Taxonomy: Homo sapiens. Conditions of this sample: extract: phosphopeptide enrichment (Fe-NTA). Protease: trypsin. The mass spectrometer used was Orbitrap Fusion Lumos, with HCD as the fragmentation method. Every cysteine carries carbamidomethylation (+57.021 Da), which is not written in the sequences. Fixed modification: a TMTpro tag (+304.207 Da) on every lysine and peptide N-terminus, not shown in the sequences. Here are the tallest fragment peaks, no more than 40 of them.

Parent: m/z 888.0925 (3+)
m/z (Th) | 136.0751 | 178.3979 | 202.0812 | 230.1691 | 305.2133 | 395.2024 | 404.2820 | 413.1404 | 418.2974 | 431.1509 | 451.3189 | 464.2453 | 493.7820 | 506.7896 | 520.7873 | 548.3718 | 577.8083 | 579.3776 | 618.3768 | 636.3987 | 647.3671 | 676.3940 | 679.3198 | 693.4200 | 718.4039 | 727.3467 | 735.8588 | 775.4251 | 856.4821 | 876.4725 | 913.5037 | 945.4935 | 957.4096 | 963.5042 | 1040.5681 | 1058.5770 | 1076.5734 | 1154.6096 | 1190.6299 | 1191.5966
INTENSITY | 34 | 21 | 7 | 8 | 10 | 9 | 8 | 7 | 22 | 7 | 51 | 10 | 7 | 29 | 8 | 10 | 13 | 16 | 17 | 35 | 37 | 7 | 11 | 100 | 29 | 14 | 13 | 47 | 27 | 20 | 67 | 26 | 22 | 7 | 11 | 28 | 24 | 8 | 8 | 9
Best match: IGGDAGTSLNS[Phospho]NDYGYGGQK [good]
Error: -0.5 ppm
Explained intensity: 69%
Protein's organism: Homo sapiens
Interpreted peaks:
- 451.3189: y1
- 579.3776: y2
- 636.3987: y3
- 693.4200: y4
- 856.4821: y5
- 913.5037: y6
- 1191.5966: y8
- 418.2974: b1
- 647.3671: b4
- 718.4039: b5
- 775.4251: b6
- 876.4725: b7
- 963.5042: b8
- 1190.6299: b10
- 676.3940: y4-NH3
- 945.4935: b8-H2O
- 1058.5770: b9-H2O
- 136.0751: imm Y
- 305.2133: cleaved tag